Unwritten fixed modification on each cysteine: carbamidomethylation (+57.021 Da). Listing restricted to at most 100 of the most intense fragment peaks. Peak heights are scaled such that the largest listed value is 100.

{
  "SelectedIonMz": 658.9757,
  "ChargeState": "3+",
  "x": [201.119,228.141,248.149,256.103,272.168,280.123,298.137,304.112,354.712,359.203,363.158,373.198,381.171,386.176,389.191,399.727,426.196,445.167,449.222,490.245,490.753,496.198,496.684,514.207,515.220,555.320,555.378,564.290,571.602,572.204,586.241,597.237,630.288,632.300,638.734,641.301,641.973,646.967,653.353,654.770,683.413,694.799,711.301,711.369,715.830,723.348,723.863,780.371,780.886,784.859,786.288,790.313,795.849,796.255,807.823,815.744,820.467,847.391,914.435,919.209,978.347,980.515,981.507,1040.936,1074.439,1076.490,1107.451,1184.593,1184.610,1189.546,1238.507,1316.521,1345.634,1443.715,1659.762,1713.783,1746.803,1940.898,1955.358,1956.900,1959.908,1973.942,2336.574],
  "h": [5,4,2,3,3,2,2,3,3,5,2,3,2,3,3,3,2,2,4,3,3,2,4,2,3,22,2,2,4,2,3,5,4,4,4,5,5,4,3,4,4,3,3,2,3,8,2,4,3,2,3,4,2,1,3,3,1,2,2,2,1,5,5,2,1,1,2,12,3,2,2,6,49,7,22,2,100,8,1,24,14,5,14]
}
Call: EVSTDVCGFCHKPVSPR
Match confidence: secure
Other contenders: none
Mods: only the fixed ones; Calculated mass: 1973.9088 Da; Precursor mass error: -1.8 ppm; Cleavages seen: 11 of 16; Organism: Mus musculus; Observed mass: 1973.905 Da
Ion assignments:
1746.80  y15
1659.76  y14
555.32  y5
1184.59  y10
1443.72  y12
359.20  y3
201.12  a2
980.52  y8
683.41  y6
490.75  y8++
272.17  y2
304.11  internal-STD
298.14  b3-H2O
564.29  y9++
514.21  b5-H2O
914.44  y16-H2O++
820.47  y7

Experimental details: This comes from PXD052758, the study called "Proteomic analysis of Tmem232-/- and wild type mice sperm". Biological source: Mus musculus. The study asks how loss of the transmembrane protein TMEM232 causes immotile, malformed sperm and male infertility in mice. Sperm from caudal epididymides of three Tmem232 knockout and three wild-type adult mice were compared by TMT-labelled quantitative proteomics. Proteolytic enzyme: trypsin. Spectrometer: timsTOF Pro. Peaks come from MaxQuant's processed lists, in which most multiply charged fragments are given as 1+.